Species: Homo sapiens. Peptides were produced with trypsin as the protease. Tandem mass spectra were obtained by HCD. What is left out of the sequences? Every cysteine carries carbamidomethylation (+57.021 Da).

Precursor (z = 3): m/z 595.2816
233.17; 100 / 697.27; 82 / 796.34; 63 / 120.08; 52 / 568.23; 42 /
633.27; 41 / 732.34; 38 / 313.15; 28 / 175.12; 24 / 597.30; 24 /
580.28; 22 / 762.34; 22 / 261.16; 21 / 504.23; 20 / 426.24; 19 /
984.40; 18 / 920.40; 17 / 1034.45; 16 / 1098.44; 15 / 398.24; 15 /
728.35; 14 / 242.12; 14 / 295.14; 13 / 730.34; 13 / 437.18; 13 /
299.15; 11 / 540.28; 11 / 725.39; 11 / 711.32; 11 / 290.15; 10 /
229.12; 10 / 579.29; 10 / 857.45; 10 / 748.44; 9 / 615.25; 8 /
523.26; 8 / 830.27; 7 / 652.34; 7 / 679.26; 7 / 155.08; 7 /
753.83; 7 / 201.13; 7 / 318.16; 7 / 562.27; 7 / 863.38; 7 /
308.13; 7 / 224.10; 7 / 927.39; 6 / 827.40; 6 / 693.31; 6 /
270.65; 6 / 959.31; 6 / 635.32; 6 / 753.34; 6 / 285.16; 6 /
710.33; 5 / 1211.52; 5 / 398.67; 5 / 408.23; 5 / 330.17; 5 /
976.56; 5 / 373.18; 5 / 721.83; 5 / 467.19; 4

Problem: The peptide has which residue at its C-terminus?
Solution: It is arginine (R).

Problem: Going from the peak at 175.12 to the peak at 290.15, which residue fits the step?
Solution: Subtraction gives 115.03, which matches the residue mass of aspartate (D) (115.03).

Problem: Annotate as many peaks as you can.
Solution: 120.08 (imm(F)); 155.08 (internal PG); 175.12 (y(1)); 201.13 (internal VE-28); 224.10 (internal PGS-18); 229.12 (internal VE); 233.17 (a(2)); 242.12 (internal PGS); 261.16 (b(2)); 285.16 (internal LNG); 290.15 (y(2)); 313.15 (internal PGSA); 373.18 (y(3)-64); 398.67 (y(6)^2); 426.24 (internal PGSAL); 437.18 (y(3)); 504.23 (y(4)-64); 540.28 (internal PGSALN); 568.23 (y(4)); 633.27 (y(11)-17^2); 679.26 (y(5)-18); 697.27 (y(5)); 730.34 (y(14)-64^2); 732.34 (y(6)-64); 753.34 (y(14)-18^2); 753.83 (y(14)-17^2); 762.34 (y(14)^2); 796.34 (y(6)); 857.45 (b(9)); 863.38 (y(7)-64); 920.40 (y(8)-64); 984.40 (y(8)); 1034.45 (y(9)-64); 1098.44 (y(9)); 1211.52 (y(10))

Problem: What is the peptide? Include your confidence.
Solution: FIPGSALNGMVEMM[Oxidation]DR (95%)